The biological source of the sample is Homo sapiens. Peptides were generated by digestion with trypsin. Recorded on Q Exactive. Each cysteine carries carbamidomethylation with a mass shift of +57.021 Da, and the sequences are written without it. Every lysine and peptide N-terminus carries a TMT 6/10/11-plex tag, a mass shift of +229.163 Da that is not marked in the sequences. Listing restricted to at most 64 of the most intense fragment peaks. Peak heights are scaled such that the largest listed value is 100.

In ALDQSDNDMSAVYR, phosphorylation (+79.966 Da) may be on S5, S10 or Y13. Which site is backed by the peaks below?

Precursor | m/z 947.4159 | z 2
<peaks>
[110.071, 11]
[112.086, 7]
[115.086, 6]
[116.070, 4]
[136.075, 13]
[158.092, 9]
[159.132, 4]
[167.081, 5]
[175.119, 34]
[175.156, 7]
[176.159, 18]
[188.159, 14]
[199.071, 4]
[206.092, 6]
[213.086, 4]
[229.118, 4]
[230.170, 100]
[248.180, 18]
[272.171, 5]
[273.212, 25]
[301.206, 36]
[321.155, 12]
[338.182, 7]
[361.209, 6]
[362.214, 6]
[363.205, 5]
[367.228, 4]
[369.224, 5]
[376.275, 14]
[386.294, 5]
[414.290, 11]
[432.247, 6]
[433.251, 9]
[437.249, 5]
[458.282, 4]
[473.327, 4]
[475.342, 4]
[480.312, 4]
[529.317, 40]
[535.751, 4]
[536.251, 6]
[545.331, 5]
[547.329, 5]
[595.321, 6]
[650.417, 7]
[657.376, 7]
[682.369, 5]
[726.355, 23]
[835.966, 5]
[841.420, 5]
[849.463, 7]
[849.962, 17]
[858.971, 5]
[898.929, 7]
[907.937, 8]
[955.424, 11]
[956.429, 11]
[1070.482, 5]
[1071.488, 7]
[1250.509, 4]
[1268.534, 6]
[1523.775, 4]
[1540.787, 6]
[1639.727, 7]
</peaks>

ALDQS[Phospho]DNDMSAVYR, with S5 as the site. The site that agrees with y5 at 595.321, y6 at 726.355 and y8 at 955.424 is S5 and not S10. What is seen for y2 at 338.182, y6 at 726.355 and y8 at 955.424 fits S5 and does not fit Y13.

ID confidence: 0.99
Peaks accounted for: y1 = 175.12, y2 = 338.18, y3 = 437.25, y5 = 595.32, y6 = 726.36, y8 = 955.42, b1 = 301.21, b2 = 414.29, b3 = 529.32, b4 = 657.38, y1-NH3 = 158.09, y2-NH3 = 321.16, b6-H3PO4 = 841.42, b8-H3PO4 = 1070.48, a1 = 273.21, a2 = 386.29, imm. R-NH3 = 112.09, imm. Y = 136.08, whole tag = 230.17, y8 13C = 956.43